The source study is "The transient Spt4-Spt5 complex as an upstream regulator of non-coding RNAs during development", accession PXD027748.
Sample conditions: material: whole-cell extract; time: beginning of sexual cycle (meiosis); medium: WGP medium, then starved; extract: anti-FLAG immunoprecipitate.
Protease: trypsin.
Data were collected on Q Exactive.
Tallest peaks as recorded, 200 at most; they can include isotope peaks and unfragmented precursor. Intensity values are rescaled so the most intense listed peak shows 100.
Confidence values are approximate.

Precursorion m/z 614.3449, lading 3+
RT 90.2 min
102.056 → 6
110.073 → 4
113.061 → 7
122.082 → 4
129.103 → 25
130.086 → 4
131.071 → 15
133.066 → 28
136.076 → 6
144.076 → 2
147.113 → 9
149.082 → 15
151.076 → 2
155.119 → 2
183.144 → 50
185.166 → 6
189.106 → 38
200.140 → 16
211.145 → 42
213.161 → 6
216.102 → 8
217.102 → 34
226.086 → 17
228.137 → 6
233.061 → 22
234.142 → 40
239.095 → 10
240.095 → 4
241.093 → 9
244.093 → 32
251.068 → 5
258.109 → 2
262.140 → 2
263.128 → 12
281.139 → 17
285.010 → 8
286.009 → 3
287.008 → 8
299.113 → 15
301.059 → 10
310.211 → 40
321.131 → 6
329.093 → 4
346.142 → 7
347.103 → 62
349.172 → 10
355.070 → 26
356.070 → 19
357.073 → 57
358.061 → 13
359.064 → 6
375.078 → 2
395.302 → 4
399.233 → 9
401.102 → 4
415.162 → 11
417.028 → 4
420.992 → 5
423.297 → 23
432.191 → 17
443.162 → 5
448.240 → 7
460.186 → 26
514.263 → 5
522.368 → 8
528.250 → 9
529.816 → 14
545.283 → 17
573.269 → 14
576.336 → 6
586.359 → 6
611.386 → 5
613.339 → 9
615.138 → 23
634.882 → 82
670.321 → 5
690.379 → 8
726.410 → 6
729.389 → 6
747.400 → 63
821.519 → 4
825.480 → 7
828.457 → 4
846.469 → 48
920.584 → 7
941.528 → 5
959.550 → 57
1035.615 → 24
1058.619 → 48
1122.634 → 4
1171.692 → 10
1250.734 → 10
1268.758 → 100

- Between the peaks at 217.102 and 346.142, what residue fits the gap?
  The difference is 129.040, which corresponds to glutamate (E), residue mass 129.043.

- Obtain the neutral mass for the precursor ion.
  Take the m/z, subtract 1.00728, multiply what remains by 3, and you get 1840.013 Da.

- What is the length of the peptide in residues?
  Number of residues: 17.

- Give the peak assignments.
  {"147.113": "y1", "234.142": "y2", "349.172": "y3", "448.240": "y4", "576.336": "y5", "690.379": "y6", "747.400": "y7", "846.469": "y8", "959.550": "y9", "1058.619": "y10", "529.816": "y10^2", "1171.692": "y11", "586.359": "y11^2", "1268.758": "y12", "634.882": "y12^2", "217.102": "b2", "346.142": "b3", "460.186": "b4", "573.269": "b5", "670.321": "b6", "129.103": "y1-H2O", "130.086": "y1-NH3", "729.389": "y7-H2O", "828.457": "y8-H2O", "1250.734": "y12-H2O", "443.162": "b4-NH3", "189.106": "a2", "432.191": "a4", "185.166": "IV-CO internal", "200.140": "NI-CO internal", "211.145": "IP internal", "213.161": "IV internal", "228.137": "NI internal", "233.061": "CE internal", "244.093": "EN internal", "310.211": "PIV internal", "329.093": "CEN-H2O internal", "347.103": "CEN internal", "399.233": "VGNK internal", "423.297": "IPIV internal", "522.368": "PIVLV internal", "102.056": "imm. E"}

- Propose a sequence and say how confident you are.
  ICENIPIVLVGNKVDSK - 99%

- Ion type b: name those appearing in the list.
  b2, b3, b4, b5 and b6.

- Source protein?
  GTP-binding nuclear protein (ran_A14, Q3SDI8), residues 113 to 129.